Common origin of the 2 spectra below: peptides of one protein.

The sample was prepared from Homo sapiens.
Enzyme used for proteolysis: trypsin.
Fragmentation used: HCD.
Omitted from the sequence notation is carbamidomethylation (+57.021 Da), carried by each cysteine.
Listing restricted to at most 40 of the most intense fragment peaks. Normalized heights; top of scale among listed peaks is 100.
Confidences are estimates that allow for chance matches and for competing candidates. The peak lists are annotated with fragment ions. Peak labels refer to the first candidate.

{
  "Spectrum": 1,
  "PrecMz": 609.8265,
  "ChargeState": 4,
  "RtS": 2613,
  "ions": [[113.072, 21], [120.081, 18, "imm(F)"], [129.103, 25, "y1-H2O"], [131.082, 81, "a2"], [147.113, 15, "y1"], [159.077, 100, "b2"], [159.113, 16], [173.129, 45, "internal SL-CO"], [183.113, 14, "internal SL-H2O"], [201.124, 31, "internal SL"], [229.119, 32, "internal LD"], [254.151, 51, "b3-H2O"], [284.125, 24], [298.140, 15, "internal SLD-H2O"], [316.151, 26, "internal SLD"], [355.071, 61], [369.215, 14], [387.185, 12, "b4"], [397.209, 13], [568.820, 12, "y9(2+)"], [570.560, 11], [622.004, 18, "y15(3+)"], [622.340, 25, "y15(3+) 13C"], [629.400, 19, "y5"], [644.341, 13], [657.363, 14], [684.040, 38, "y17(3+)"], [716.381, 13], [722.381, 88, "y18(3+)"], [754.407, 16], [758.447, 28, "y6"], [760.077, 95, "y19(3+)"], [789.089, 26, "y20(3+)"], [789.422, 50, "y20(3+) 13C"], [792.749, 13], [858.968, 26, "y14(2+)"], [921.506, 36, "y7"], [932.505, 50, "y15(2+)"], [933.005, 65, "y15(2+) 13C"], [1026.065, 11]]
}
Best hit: ASLDSVFSDKLHSKYELQQIK
Chance of being right: 0.99
Other candidates: none close

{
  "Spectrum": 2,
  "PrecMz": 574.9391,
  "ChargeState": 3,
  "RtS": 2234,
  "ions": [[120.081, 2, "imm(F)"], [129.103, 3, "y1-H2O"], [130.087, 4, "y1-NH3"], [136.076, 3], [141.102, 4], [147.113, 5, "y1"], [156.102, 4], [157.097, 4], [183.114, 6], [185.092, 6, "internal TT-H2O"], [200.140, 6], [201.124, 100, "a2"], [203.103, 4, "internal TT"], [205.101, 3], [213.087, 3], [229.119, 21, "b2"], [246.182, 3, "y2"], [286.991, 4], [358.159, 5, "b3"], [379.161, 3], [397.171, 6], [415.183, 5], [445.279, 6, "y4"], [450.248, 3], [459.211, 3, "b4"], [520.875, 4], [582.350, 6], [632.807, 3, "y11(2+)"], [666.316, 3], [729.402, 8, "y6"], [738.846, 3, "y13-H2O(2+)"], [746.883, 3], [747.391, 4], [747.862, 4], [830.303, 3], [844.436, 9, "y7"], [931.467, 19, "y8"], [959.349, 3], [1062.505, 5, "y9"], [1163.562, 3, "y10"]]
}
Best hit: DIETTTMSN(deam)FHAQVK
Chance of being right: 0.99
Other candidates: none close

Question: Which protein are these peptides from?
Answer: Lysine-specific demethylase RSBN1L (RSBN1L, Q6PCB5).

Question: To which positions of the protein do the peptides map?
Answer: DIETTTMSNFHAQVK (436-450), ASLDSVFSDKLHSKYELQQIK (733-753).

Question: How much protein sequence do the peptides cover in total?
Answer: 4% of the sequence (36 out of 846 residues).